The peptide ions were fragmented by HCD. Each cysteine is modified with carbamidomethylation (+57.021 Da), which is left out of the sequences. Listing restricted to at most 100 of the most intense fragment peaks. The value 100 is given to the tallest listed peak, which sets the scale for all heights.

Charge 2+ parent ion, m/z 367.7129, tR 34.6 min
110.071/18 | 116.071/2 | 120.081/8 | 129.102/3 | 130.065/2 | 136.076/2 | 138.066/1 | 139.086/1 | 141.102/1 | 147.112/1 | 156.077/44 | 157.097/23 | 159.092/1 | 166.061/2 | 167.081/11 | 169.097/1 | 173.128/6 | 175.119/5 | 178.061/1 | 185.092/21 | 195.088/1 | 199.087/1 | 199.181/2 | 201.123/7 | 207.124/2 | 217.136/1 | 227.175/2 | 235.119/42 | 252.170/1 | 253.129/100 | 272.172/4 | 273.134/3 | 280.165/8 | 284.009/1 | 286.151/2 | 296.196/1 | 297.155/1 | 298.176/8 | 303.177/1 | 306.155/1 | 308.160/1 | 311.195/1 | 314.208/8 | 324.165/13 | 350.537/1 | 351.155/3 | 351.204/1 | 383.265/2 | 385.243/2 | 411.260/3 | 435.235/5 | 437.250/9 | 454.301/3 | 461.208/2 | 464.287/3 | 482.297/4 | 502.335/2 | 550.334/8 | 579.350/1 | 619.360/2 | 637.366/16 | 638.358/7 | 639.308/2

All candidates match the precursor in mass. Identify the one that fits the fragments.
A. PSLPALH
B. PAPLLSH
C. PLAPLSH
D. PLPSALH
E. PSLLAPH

PSLLAPH, option E. Totals of matched b and y ions: 7 for A, 4 for B, 3 for C, 3 for D and 11 for E.

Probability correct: 99%
Assignments:
* 110.07 = imm. H
* 138.07 = y1-H2O
* 141.10 = internal AP-CO
* 156.08 = y1
* 157.10 = a2
* 167.08 = b2-H2O
* 169.10 = internal AP
* 173.13 = internal SL-CO
* 185.09 = b2
* 199.18 = internal LL-CO
* 201.12 = internal SL
* 227.18 = internal LL
* 235.12 = y2-H2O
* 253.13 = y2
* 280.17 = b3-H2O
* 296.20 = internal SLL-H2O
* 298.18 = b3
* 306.16 = y3-H2O
* 314.21 = internal SLL
* 324.17 = y3
* 383.27 = a4
* 385.24 = internal SLLA
* 411.26 = b4
* 437.25 = y4
* 454.30 = a5
* 464.29 = b5-H2O
* 482.30 = b5
* 550.33 = y5
* 579.35 = b6
* 619.36 = y6-H2O
* 637.37 = y6